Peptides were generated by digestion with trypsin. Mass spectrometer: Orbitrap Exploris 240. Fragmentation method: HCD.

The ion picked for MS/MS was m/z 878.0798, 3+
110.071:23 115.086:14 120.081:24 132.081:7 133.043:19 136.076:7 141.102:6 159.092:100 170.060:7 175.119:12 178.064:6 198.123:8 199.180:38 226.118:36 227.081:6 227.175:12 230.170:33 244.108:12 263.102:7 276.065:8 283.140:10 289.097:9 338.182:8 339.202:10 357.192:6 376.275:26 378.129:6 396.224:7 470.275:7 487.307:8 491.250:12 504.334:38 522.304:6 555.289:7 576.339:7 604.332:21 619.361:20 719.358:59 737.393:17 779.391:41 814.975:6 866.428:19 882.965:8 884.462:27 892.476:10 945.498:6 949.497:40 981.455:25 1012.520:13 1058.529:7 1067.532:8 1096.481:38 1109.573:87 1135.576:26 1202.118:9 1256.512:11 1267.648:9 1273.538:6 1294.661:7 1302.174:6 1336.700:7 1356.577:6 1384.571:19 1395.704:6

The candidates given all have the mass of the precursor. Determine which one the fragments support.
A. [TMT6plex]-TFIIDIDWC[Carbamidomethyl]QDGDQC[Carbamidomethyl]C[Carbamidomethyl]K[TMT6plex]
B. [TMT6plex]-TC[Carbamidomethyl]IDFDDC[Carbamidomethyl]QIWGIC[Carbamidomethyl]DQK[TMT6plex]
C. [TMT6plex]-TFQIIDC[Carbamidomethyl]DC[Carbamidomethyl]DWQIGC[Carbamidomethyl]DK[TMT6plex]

B, [TMT6plex]-TC[Carbamidomethyl]IDFDDC[Carbamidomethyl]QIWGIC[Carbamidomethyl]DQK[TMT6plex]. Per candidate, the matched b and y ions number 1 for A, 15 for B and 3 for C.

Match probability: 0.99
What each peak is: 376.275 -> y1, 504.334 -> y2, 619.361 -> y3, 779.391 -> y4, 892.476 -> y5, 949.497 -> y6, 1135.576 -> y7, 491.250 -> b2, 604.332 -> b3, 719.358 -> b4, 866.428 -> b5, 981.455 -> b6, 1096.481 -> b7, 1256.512 -> b8, 1384.571 -> b9, 487.307 -> y2-NH3, 576.339 -> a3, 1356.577 -> a9, 244.108 -> int. WG, 263.102 -> int. DF, 276.065 -> int. DC[Carbamidomethyl], 289.097 -> int. C[Carbamidomethyl]Q, 357.192 -> int. IWG, 378.129 -> int. DFD, 470.275 -> int. IWGI, 120.081 -> F immonium, 133.043 -> C(cam) immonium, 159.092 -> W immonium, 230.170 -> tag ion